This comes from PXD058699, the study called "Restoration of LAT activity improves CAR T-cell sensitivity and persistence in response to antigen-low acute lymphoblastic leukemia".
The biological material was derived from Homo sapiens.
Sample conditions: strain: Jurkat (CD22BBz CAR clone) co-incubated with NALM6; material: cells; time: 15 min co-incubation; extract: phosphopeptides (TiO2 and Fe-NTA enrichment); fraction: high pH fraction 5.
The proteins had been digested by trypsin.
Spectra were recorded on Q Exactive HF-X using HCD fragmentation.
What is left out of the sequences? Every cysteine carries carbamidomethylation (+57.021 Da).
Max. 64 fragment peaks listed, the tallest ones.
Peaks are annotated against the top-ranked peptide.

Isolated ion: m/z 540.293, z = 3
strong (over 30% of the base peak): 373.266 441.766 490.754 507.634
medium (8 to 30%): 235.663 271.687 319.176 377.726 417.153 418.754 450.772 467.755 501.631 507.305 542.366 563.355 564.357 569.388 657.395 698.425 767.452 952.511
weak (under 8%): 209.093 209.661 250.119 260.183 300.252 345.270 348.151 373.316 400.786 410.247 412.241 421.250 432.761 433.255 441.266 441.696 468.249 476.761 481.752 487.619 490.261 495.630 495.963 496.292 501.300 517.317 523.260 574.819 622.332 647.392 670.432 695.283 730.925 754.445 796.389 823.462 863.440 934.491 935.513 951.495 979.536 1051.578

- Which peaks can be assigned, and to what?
  - 542.366: y4
- 271.687: y4^2+
- 657.395: y5
- 754.445: y6
- 377.726: y6^2+
- 260.183: b2
- 373.266: b3
- 235.663: b4^2+
- 569.388: b5
- 698.425: b6
- 823.462: y7-H3PO4
- 412.241: y7-H3PO4^2+
- 952.511: y8-H3PO4
- 476.761: y8-H3PO4^2+
- 1051.578: y9-H3PO4
- 574.819: y10-H3PO4^2+
- 767.452: b7-H3PO4
- 432.761: b8-H3PO4^2+
- 979.536: b9-H3PO4
- 345.270: a3
- 670.432: a6
- 507.634: parent-H3PO4^3+

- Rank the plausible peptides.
  1. R(+6.02)PLPVES(+79.97)PDTQR(+6.02)K(+4.03) | near certain

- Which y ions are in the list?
  y4, y5 and y6.

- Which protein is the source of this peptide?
  Krueppel-like factor 3 (KLF3, P57682), residues 244 to 256.